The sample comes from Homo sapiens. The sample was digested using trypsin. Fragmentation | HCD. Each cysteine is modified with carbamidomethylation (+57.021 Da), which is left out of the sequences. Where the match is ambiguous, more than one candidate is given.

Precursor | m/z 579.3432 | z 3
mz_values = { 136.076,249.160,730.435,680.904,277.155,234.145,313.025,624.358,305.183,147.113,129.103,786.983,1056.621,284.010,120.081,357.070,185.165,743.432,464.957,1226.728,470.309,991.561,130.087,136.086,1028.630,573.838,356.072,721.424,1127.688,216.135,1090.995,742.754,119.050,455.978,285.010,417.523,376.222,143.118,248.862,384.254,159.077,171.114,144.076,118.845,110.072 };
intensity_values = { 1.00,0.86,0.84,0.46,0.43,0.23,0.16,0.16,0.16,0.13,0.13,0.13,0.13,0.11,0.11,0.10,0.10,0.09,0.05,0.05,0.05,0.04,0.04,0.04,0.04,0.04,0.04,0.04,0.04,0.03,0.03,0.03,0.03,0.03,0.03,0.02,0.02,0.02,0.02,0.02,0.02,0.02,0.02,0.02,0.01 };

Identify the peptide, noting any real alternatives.
#1 YLVITRPLATFGVASK: 99%

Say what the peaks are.
136.076 is immonium Y; 249.160 is a2; 730.435 is y14++; 680.904 is y13++; 277.155 is b2; 234.145 is y2; 624.358 is y12++; 305.183 is y3; 147.113 is y1; 129.103 is y1-H2O; 786.983 is y15++; 120.081 is immonium F; 743.432 is b14-NH3++; 470.309 is VITR internal; 130.087 is y1-NH3; 573.838 is y11++; 721.424 is y14-H2O++; 216.135 is y2-H2O; 376.222 is b3; 143.118 is VA-CO internal; 159.077 is AS internal; 171.114 is VA internal

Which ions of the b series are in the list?
b2 and b3.

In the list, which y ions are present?
y1, y2, y3, y11, y12, y13, y14 and y15.

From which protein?
Melanopsin (OPN4, Q9UHM6), residues 169 to 184.

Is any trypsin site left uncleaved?
No site was missed.